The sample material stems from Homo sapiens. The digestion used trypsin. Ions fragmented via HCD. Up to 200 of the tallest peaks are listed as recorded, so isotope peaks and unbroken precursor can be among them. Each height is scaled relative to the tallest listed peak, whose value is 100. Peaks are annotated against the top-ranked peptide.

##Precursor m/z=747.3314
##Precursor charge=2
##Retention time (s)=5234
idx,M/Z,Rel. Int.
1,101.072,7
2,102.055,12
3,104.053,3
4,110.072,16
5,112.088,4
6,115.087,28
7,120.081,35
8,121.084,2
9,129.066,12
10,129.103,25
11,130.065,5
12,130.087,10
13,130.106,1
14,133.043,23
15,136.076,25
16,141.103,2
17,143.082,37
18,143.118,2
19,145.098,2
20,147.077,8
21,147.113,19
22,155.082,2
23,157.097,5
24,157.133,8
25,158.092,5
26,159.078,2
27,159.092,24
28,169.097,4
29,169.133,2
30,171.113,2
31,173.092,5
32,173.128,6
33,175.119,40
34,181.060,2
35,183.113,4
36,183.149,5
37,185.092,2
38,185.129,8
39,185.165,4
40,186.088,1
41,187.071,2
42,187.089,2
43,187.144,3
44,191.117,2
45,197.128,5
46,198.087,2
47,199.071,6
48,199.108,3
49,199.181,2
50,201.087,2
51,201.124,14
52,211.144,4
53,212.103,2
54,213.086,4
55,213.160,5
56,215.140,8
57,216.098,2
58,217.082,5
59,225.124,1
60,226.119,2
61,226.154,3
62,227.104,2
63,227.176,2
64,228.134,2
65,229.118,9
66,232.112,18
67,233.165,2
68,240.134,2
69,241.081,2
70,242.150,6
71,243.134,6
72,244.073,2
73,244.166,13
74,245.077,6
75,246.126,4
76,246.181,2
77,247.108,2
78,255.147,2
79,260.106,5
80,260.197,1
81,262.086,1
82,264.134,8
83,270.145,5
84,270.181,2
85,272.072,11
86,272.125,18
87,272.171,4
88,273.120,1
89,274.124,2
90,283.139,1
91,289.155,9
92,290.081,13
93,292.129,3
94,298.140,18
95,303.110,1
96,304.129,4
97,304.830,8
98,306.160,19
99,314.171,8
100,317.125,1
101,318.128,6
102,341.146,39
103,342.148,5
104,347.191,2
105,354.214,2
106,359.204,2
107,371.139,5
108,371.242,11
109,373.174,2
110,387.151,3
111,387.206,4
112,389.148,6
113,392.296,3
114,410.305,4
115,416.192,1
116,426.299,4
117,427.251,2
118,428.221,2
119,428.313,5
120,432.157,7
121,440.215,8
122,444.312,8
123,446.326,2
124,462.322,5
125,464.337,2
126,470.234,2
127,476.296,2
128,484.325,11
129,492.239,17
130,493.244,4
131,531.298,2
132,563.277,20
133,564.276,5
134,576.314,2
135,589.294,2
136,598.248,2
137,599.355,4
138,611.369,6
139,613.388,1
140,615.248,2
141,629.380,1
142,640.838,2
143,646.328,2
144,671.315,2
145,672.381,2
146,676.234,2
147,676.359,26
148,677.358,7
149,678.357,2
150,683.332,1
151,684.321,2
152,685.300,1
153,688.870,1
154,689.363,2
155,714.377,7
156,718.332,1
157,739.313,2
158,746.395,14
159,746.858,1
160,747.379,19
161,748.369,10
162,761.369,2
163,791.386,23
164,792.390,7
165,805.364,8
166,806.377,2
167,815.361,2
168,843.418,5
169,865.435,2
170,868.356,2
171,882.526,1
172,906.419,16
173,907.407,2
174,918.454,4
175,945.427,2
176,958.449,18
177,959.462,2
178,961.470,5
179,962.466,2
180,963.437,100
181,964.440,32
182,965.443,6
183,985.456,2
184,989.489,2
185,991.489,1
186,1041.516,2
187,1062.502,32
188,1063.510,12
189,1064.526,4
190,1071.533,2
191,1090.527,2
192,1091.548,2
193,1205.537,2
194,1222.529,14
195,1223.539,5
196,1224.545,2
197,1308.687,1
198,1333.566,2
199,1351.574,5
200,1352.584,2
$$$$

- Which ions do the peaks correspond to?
  y1 = 175.119, y2 = 306.160, y3 = 492.239, y4 = 563.277, y5 = 676.359, y6 = 791.386, y7 = 906.419, y8 = 963.437, y9 = 1062.502, y10 = 1222.529, y11 = 1351.574, b1 = 143.082, b2 = 272.125, b3 = 432.157, y1-NH3 = 158.092, y8-H2O = 945.427, y11-H2O = 1333.566, a1 = 115.087, int(EC[+57.0215]V-H2O) = 371.139, int(VGDD) = 387.151, int(EC[+57.0215]V) = 389.148, immonium E = 102.055, immonium M = 104.053, immonium R-NH3 = 112.088, immonium C(cam) = 133.043, immonium W = 159.092, y3+i = 493.244, y4+i = 564.276, y5+i = 677.358, y5+2i = 678.357, y6+i = 792.390, y8+i = 964.440, y8+2i = 965.443, y9+i = 1063.510, y10+i = 1223.539, y10+2i = 1224.545, y11+i = 1352.584

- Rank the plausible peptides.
  [+43.0058]-VEC[+57.0215]VGDDIAWMR
Confidence: 0.99